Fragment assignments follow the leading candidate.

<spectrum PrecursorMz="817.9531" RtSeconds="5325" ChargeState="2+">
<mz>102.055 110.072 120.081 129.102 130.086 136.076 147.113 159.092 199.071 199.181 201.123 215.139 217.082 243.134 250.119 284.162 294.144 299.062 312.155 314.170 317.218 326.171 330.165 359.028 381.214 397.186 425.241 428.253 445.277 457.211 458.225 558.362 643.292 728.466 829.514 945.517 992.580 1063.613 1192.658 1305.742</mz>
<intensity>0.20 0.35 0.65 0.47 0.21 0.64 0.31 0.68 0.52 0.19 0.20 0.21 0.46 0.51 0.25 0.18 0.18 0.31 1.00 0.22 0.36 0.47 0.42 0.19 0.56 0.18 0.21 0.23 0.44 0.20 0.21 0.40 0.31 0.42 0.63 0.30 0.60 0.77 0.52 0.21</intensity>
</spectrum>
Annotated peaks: 147.113: y1, 317.218: y3, 445.277: y4, 558.362: y5, 728.466: y7, 829.514: y8, 992.580: y9, 1063.613: y10, 1192.658: y11, 1305.742: y12, 217.082: b2, 330.165: b3, 129.102: y1-H2O, 130.086: y1-NH3, 428.253: y4-NH3, 199.071: b2-H2O, 312.155: b3-H2O, 425.241: b4-H2O, 102.055: a1, 201.123: SI internal, 215.139: LE-CO internal, 243.134: LE internal, 314.170: LEA internal, 136.076: imm(Y)
Ranked matches:
  ESILEAYTGIIQGLK 99%
Mods: none
Precursor mass error: -0.6 ppm
Cleavages seen: 11 of 14
Precursor neutral mass: 1633.892 Da
Residues whose order the peaks leave open: E1-S2, G9-I10, G13-L14

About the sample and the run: Material from Drosophila melanogaster was analysed. For digestion, trypsin was used. The instrument was Q Exactive, and the fragmentation method was HCD.